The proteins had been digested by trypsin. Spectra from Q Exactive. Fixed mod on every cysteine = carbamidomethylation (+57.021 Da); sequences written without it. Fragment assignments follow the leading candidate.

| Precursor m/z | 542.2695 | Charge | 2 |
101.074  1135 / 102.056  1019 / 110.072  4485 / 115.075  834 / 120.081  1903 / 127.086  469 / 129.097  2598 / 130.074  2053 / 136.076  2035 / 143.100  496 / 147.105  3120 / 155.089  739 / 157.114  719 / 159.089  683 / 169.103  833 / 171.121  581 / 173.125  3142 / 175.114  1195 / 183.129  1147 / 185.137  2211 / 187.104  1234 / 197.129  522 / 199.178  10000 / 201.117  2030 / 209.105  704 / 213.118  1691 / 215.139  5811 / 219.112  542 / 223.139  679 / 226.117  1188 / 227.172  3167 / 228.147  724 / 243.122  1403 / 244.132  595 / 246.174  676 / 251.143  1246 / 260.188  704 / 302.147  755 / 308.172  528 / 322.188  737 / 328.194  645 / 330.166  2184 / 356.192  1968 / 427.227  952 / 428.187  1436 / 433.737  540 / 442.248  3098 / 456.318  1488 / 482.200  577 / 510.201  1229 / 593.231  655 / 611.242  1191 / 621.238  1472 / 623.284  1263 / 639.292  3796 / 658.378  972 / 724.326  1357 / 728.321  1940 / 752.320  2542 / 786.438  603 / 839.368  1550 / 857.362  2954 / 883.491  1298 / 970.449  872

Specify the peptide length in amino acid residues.
10 residues long.

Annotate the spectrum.
y3 +HLS: 356.192
y4 +A: 427.227
y7 +GED: 728.321
y8 +E: 857.362
y9 +L: 970.449
b2 +LL: 227.172
b6-H2O: 639.292
a2: 199.178
AHL internal: 322.188
immonium E: 102.056
immonium H: 110.072

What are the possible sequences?
LLEGEDAHLS
Match confidence: very strong

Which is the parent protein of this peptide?
Keratin, type I cytoskeletal 14 (KRT14, P02533), residues 418 to 427; number of other genes with the same peptide: 1.

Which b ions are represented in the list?
b2.

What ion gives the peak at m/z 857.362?
Ion y8 is the peak at m/z 857.362: the last 8 residues (EGEDAHLS), charge 1+.

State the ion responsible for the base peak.
The peak at m/z 199.178 is the ion a2, which here means the first 2 residues (LL), charge 1+, minus CO.